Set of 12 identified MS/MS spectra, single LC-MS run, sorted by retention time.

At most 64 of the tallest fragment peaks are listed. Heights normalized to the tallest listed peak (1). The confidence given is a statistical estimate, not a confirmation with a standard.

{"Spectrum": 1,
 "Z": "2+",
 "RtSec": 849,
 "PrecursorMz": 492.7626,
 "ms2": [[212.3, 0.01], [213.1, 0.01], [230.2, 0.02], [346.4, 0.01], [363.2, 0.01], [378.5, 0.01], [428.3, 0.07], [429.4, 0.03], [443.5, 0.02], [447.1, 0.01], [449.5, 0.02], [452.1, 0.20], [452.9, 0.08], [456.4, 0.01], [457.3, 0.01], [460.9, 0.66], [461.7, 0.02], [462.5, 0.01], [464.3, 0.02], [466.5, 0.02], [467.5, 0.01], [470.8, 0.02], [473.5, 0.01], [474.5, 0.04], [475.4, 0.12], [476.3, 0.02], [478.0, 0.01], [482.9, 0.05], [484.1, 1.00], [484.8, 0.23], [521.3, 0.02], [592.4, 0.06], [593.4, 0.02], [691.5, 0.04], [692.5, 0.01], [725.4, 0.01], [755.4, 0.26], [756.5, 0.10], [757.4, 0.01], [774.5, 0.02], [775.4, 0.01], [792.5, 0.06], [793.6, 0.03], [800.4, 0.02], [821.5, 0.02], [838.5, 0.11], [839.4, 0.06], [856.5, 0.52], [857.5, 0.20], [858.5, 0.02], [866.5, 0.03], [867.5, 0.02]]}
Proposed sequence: KTYANM[+15.9949]IK
Assignment confidence: 99%
Labelled peaks: 230.2 is b2, 464.3 is b4, 484.1 is p-H2O^2, 521.3 is y4, 592.4 is y5, 593.4 is y5+i, 755.4 is y6, 756.5 is y6+i, 838.5 is b7, 856.5 is y7, 857.5 is y7+i

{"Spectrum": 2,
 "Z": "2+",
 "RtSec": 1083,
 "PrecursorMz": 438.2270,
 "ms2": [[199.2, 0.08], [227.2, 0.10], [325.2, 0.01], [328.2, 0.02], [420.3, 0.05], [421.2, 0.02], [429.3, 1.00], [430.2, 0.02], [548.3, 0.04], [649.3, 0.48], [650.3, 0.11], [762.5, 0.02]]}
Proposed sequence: ILTGDNDK
Assignment confidence: 90%
Labelled peaks: 199.2 is a2, 227.2 is b2, 328.2 is b3, 429.3 is p-H2O^2, 548.3 is y5, 649.3 is y6, 650.3 is y6+i, 762.5 is y7

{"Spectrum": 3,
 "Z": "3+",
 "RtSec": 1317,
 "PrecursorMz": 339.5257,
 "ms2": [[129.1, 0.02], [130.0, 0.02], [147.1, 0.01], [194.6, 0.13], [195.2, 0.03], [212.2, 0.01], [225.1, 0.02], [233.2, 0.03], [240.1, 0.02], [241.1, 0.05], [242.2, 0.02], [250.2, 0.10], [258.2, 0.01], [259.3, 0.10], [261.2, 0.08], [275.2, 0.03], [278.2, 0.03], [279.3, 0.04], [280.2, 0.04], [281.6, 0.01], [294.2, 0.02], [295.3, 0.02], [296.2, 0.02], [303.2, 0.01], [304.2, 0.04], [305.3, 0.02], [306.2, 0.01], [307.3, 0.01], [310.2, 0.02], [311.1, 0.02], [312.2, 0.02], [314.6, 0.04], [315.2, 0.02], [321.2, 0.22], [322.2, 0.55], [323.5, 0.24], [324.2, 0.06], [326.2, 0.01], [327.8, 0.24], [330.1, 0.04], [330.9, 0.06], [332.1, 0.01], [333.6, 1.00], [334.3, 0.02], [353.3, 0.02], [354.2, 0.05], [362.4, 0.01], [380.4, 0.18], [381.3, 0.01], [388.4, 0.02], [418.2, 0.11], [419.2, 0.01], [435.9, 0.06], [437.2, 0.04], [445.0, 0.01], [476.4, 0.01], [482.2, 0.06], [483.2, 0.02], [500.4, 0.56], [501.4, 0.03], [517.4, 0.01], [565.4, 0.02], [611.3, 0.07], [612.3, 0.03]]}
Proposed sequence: QELEEIKK
Assignment confidence: 99%
Labelled peaks: 194.6 is y3^2, 241.1 is b2-NH3, 259.3 is y4^2, 275.2 is y2, 323.5 is y5^2, 333.6 is p-H2O^3, 353.3 is b3-H2O, 354.2 is b3-NH3, 380.4 is y6^2, 500.4 is b4, 501.4 is b4+i

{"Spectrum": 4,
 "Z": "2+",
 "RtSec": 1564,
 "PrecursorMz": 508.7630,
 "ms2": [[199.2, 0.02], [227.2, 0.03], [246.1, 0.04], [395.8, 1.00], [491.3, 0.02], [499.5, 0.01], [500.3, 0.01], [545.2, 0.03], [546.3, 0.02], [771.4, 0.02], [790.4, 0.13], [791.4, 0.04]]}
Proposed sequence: LLPM[+15.9949]GQDAR
Assignment confidence: 90%
Labelled peaks: 199.2 is a2, 227.2 is b2, 246.1 is y2, 395.8 is y7^2, 771.4 is b7, 790.4 is y7, 791.4 is y7+i

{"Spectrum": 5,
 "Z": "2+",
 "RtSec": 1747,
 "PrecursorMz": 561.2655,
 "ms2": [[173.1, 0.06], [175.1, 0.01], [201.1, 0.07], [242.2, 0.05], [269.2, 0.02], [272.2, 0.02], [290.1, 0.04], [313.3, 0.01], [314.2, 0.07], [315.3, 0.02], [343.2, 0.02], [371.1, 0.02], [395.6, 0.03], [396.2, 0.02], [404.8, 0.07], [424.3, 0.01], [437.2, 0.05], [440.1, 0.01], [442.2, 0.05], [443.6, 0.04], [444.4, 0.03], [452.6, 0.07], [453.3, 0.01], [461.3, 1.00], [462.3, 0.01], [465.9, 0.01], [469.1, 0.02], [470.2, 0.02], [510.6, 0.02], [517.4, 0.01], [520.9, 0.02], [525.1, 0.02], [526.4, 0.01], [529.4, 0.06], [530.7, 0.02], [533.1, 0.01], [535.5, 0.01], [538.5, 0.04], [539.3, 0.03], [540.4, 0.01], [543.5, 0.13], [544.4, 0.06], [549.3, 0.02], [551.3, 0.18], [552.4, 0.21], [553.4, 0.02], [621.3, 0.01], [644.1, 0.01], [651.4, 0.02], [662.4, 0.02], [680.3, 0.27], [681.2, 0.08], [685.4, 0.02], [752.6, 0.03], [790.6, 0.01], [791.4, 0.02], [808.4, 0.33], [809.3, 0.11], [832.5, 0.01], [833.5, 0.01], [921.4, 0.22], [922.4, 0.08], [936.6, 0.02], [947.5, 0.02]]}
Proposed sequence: SILQENM[+15.9949]DR
Assignment confidence: 99%
Labelled peaks: 173.1 is a2, 201.1 is b2, 290.1 is y2, 314.2 is b3, 395.6 is y6-H2O^2, 404.8 is y6^2, 437.2 is y3, 442.2 is b4, 461.3 is y7^2, 551.3 is y4, 552.4 is p-H2O^2, 680.3 is y5, 681.2 is y5+i, 808.4 is y6, 809.3 is y6+i, 921.4 is y7, 922.4 is y7+i

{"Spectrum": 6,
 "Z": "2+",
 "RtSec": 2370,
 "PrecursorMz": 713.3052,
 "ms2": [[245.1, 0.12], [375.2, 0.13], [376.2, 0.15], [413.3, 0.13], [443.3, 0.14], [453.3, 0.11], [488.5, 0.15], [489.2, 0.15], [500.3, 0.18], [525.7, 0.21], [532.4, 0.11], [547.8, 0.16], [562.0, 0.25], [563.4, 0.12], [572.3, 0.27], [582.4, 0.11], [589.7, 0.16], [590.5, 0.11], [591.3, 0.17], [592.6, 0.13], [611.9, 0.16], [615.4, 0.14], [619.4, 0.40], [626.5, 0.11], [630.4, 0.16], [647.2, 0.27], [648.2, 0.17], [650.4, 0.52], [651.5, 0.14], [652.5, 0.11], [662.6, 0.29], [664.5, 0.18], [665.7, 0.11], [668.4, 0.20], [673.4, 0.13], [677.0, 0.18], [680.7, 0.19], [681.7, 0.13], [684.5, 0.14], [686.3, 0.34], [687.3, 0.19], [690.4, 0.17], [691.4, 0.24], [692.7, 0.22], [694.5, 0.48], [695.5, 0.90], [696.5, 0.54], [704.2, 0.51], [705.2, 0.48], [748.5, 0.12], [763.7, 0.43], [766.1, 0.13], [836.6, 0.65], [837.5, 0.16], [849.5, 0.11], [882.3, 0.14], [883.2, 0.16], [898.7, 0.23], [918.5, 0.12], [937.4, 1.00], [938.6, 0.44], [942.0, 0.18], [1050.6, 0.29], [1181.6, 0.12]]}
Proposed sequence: EDMLTGESDDVSK
Assignment confidence: 99%
Labelled peaks: 245.1 is b2, 376.2 is b3, 489.2 is b4, 563.4 is y5, 572.3 is b5-H2O, 591.3 is y11^2, 647.2 is b6, 650.4 is y6, 651.5 is y6+i, 704.2 is p-H2O^2, 836.6 is y8, 837.5 is y8+i, 937.4 is y9, 938.6 is y9+i, 1050.6 is y10, 1181.6 is y11

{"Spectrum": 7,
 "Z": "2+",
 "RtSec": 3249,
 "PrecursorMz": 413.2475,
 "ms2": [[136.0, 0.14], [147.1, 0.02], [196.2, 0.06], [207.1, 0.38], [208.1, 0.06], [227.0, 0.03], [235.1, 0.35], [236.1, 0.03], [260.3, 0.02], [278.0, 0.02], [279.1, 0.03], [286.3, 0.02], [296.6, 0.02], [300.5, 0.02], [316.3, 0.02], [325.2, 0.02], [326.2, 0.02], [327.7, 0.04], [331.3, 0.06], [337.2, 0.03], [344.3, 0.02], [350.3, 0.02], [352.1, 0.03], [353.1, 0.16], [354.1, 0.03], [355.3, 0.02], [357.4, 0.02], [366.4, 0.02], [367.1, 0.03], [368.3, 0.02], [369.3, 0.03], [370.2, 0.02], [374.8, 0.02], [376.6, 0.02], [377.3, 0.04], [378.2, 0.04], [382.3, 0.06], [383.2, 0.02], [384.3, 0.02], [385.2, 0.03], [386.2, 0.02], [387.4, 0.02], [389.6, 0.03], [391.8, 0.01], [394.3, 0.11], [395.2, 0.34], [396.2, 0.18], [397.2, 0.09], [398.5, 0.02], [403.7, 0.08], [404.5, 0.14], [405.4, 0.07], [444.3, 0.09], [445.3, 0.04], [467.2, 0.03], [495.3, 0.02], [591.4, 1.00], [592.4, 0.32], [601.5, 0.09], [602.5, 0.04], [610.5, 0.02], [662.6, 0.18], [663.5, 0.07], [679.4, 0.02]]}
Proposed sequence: YAFIALK
Assignment confidence: 99%
Labelled peaks: 147.1 is y1, 207.1 is a2, 235.1 is b2, 260.3 is y2, 331.3 is y3, 382.3 is b3, 383.2 is b3+i, 404.5 is p-H2O^2, 444.3 is y4, 445.3 is y4+i, 495.3 is b4, 591.4 is y5, 592.4 is y5+i, 662.6 is y6, 663.5 is y6+i, 679.4 is b6

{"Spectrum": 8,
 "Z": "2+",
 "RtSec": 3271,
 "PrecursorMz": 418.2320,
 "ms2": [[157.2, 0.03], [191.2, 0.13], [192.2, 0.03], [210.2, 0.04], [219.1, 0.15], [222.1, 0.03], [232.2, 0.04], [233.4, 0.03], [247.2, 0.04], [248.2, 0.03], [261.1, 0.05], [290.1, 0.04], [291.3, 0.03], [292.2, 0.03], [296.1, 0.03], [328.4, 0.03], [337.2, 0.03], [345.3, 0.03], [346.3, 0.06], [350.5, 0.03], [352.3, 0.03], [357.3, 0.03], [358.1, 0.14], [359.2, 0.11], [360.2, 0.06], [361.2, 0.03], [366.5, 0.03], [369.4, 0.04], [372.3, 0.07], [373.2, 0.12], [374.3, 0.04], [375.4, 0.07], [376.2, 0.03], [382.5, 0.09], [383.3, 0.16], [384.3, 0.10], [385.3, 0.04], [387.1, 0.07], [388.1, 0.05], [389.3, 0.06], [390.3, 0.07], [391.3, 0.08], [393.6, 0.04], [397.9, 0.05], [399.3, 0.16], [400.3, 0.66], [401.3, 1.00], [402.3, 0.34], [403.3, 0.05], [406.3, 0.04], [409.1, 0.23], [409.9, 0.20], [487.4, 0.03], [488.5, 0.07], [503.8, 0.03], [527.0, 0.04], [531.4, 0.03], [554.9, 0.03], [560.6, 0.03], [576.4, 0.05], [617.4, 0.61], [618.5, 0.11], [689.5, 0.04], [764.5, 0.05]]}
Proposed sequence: AFEDILK
Assignment confidence: 98%
Labelled peaks: 191.2 is a2, 219.1 is b2, 373.2 is y3, 374.3 is y3+i, 409.1 is p-H2O^2, 617.4 is y5, 618.5 is y5+i, 689.5 is b6, 764.5 is y6

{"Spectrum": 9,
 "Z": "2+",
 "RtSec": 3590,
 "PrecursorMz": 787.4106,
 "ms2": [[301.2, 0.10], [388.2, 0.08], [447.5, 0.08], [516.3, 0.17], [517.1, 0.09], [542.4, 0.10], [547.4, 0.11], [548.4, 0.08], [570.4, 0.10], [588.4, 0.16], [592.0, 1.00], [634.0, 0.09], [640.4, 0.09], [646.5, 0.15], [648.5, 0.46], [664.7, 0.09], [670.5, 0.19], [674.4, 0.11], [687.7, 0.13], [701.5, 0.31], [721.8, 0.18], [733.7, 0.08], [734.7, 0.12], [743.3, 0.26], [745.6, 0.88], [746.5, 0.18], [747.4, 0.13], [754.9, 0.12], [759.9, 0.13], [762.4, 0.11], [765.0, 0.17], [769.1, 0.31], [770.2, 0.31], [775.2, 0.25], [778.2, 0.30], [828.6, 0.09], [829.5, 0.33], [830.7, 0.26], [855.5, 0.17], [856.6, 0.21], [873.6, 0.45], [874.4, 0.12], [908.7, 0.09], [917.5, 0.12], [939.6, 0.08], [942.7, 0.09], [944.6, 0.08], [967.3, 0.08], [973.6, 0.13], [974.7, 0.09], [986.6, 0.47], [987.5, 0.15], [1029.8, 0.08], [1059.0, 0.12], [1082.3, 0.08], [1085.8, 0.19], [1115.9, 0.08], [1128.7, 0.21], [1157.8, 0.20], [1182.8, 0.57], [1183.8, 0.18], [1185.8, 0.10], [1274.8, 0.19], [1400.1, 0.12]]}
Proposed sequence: YDLPVIQPVDETGK
Assignment confidence: 90%
Labelled peaks: 570.4 is b5-H2O, 588.4 is b5, 592.0 is y11^2, 648.5 is y6, 701.5 is b6, 745.6 is y7, 746.5 is y7+i, 829.5 is b7, 873.6 is y8, 908.7 is b8-H2O, 986.6 is y9, 987.5 is y9+i, 1085.8 is y10, 1182.8 is y11, 1183.8 is y11+i

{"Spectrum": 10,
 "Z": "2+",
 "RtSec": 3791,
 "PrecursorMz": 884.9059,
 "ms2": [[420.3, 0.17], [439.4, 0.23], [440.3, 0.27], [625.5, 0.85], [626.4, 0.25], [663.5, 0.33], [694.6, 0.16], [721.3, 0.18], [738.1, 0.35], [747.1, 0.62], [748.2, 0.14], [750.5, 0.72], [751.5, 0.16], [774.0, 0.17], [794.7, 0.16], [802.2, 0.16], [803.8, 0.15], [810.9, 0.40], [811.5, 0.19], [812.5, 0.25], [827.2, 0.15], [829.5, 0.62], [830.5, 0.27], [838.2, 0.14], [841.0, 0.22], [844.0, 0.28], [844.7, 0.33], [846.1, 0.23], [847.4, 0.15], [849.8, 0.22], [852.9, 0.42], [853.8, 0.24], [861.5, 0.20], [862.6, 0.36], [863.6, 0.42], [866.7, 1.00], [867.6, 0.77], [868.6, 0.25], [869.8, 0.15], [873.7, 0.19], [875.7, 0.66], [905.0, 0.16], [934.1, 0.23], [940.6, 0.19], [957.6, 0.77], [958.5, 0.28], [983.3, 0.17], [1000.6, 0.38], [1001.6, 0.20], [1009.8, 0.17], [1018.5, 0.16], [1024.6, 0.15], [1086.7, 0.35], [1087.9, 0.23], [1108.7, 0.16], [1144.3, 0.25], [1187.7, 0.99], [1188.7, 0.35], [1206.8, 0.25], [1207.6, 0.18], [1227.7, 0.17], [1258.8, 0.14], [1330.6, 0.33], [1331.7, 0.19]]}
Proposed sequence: YLSM[+15.9949]ATEQGFWTYR
Assignment confidence: 99%
Labelled peaks: 439.4 is y3, 625.5 is y4, 626.4 is y4+i, 747.1 is y12^2, 812.5 is b7, 829.5 is y6, 830.5 is y6+i, 875.7 is p-H2O^2, 940.6 is b8 or y7-NH3, 957.6 is y7, 958.5 is y7+i, 1086.7 is y8, 1087.9 is y8+i, 1187.7 is y9, 1188.7 is y9+i, 1258.8 is y10, 1330.6 is b11, 1331.7 is b11+i

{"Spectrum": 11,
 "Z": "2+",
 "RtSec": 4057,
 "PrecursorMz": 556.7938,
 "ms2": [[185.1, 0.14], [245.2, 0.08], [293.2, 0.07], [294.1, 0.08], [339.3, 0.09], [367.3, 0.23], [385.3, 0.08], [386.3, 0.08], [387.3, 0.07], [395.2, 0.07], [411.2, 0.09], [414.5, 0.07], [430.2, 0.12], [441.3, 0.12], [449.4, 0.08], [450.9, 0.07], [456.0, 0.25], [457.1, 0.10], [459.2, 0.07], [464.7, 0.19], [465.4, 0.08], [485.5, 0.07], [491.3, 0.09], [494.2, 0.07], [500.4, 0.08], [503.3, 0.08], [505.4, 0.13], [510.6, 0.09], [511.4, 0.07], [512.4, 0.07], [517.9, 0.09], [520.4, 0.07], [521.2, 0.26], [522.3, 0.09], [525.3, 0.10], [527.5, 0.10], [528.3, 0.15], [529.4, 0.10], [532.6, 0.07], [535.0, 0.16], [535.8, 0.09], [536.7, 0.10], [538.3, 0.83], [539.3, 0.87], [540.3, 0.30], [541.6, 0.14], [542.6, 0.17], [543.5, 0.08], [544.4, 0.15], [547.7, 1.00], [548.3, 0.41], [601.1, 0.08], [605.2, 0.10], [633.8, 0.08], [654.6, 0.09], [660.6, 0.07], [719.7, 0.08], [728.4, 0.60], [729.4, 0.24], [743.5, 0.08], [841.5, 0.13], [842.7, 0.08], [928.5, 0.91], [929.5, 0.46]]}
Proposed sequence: ALSIWM[+15.9949]TFK
Assignment confidence: 99%
Labelled peaks: 185.1 is b2, 294.1 is y2, 367.3 is b4-H2O, 385.3 is b4, 395.2 is y3, 512.4 is y8-H2O^2, 547.7 is p-H2O^2, 728.4 is y5, 729.4 is y5+i, 841.5 is y6, 842.7 is y6+i, 928.5 is y7, 929.5 is y7+i

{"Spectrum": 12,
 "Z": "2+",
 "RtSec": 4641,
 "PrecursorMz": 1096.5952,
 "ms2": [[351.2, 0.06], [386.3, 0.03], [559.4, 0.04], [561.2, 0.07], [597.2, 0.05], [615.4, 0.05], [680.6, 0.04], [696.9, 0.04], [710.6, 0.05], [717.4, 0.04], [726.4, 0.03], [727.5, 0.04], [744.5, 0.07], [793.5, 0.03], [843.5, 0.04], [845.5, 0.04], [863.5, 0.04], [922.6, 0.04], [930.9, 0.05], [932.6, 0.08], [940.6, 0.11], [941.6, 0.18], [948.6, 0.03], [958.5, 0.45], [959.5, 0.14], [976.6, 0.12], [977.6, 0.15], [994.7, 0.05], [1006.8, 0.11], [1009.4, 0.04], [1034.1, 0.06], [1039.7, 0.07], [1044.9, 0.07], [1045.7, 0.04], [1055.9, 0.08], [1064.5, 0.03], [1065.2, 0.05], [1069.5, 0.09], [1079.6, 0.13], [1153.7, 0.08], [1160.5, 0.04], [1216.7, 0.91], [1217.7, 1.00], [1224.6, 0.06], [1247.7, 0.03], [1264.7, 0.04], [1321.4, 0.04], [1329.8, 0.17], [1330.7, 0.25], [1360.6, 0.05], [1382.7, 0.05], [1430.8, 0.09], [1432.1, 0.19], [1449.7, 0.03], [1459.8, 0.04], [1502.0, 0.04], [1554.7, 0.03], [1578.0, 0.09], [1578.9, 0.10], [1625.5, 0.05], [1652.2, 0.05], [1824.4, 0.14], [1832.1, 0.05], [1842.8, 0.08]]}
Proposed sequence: GTLETLFTLPISNLELVM[+15.9949]GK
Assignment confidence: 90%
Labelled peaks: 351.2 is y3, 615.4 is b6, 744.5 is b7-H2O, 845.5 is b8-H2O, 863.5 is b8, 948.6 is a9, 958.5 is b9-H2O, 959.5 is b9-H2O+i, 976.6 is b9, 1006.8 is y9, 1216.7 is y11, 1329.8 is y12, 1430.8 is y13, 1578.0 is y14, 1578.9 is y14+i

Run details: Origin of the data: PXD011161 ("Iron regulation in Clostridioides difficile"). The sample analysed here came from Clostridioides difficile 050-P50-2011. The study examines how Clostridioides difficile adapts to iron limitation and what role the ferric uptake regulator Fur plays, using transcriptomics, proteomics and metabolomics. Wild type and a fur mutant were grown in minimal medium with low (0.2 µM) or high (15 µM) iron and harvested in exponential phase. Conditions of this sample: material: cells (cytoplasmic proteome); genotype: wild type; treatment: high iron; dose: 15 µM iron; time: exponential growth phase; medium: Clostridium difficile minimal medium (CDMM). Digested with trypsin. Spectra from LTQ Orbitrap Elite, fragmentation method CID. The fragment scans are low resolution (about ±0.5 m/z).